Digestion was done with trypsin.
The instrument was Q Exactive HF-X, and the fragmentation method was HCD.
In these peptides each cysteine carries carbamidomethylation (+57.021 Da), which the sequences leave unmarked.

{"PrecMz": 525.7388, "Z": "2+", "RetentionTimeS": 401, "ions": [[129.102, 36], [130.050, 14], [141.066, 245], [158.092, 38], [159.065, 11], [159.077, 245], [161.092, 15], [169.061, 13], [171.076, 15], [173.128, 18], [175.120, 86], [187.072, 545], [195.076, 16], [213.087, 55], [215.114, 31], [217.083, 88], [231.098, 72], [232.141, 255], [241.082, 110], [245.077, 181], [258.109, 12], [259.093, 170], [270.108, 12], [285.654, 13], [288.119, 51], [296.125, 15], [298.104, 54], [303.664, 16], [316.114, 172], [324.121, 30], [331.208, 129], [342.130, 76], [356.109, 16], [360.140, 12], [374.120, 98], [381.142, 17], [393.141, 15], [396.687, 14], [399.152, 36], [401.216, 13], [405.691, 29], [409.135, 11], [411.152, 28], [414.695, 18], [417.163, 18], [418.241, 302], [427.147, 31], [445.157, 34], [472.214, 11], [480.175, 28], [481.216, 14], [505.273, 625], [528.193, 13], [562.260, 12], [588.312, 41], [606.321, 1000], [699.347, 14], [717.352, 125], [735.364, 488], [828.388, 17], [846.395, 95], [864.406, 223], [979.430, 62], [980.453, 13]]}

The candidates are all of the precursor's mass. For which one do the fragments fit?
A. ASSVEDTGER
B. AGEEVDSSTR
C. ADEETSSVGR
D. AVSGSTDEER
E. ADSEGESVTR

C (ADEETSSVGR). Matched b and y ions by option: 3 for A, 3 for B, 13 for C, 2 for D and 4 for E.

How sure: 99%
Annotation: 158.092 (y(1)-NH3), 159.077 (a(2)), 169.061 (b(2)-H2O), 175.120 (y(1)), 187.072 (b(2)), 213.087 (int. ET-H2O), 215.114 (y(2)-NH3), 217.083 (int. DE-CO), 231.098 (int. ET), 232.141 (y(2)), 241.082 (int. EE-H2O), 245.077 (int. DE), 259.093 (int. EE), 288.119 (a(3)), 298.104 (b(3)-H2O), 303.664 (y(6)++), 316.114 (b(3)), 331.208 (y(3)), 342.130 (int. EET-H2O), 356.109 (int. DEE-H2O), 360.140 (int. EET), 374.120 (int. DEE), 401.216 (y(4)-NH3), 417.163 (a(4)), 418.241 (y(4)), 427.147 (b(4)-H2O), 445.157 (b(4)), 481.216 (y(9)-H2O++), 505.273 (y(5)), 528.193 (b(5)-H2O), 588.312 (y(6)-H2O), 606.321 (y(6)), 717.352 (y(7)-H2O), 735.364 (y(7)), 846.395 (y(8)-H2O), 864.406 (y(8)), 979.430 (y(9))